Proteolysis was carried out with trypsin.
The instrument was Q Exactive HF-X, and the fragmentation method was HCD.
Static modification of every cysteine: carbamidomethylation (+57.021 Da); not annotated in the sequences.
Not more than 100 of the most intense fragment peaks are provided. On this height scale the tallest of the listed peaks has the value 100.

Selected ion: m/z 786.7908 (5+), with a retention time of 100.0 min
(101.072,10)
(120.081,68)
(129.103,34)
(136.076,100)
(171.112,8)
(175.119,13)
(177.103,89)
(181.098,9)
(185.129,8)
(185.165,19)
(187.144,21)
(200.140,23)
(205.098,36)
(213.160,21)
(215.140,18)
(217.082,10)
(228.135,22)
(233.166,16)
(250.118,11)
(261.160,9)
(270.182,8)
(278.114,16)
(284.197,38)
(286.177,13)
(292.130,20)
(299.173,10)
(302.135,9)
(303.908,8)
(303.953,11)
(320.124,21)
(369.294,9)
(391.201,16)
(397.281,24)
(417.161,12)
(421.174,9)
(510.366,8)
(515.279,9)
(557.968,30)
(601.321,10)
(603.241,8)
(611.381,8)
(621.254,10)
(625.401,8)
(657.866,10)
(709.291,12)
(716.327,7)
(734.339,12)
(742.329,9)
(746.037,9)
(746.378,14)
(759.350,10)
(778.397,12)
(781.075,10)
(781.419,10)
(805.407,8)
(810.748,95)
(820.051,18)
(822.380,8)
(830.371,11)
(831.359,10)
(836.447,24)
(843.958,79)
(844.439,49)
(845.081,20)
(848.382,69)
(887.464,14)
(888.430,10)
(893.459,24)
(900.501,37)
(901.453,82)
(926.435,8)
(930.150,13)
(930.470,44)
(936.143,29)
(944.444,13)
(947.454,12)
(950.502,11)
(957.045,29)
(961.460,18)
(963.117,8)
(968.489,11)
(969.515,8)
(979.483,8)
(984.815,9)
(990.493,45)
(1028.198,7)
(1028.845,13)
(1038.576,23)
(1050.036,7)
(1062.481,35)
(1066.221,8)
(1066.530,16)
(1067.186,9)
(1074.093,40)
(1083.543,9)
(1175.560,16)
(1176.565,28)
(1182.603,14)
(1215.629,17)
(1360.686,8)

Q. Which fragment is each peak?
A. 101.072 immonium Q, 120.081 immonium F, 136.076 immonium Y, 175.119 y(1), 177.103 a(2), 185.129 internal AL, 187.144 internal LT-CO, 200.140 internal AK, 205.098 b(2), 215.140 internal LT, 217.082 internal DT, 228.135 internal LN, 286.177 internal LTA, 292.130 a(3), 299.173 internal ALN, 302.135 internal TEA, 320.124 b(3), 391.201 internal NIY, 417.161 internal DTEA, 421.174 b(4), 515.279 y(8)²⁺, 557.968 y(14)³⁺, 601.321 y(10)²⁺, 603.241 b(6)-H2O, 621.254 b(6), 657.866 y(11)²⁺, 716.327 b(7)-H2O, 734.339 b(7), 759.350 internal PPHYYT, 778.397 y(19)³⁺, 810.748 y(20)³⁺, 830.371 b(8)-H2O, 831.359 b(8)-NH3, 836.447 y(14)²⁺, 844.439 y(21)³⁺, 848.382 b(8), 893.459 y(22)³⁺, 901.453 y(7), 936.143 y(23)³⁺, 944.444 b(9)-NH3, 961.460 b(9), 990.493 y(24)³⁺, 1028.198 y(25)³⁺, 1050.036 y(17)²⁺, 1215.629 y(20)²⁺

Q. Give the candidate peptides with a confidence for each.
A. GFDTEALNIYQFTPPHYYTPPYLTAKPEVTYHR
Estimated confidence: very high
Probable second peptide in the scan: VLALLDVPDMTQEK (2+), giving 213.160 b(2), 284.197 b(3), 397.281 b(4), 510.366 b(5), 947.454 y(8), 1062.481 y(9), 1175.560 y(10)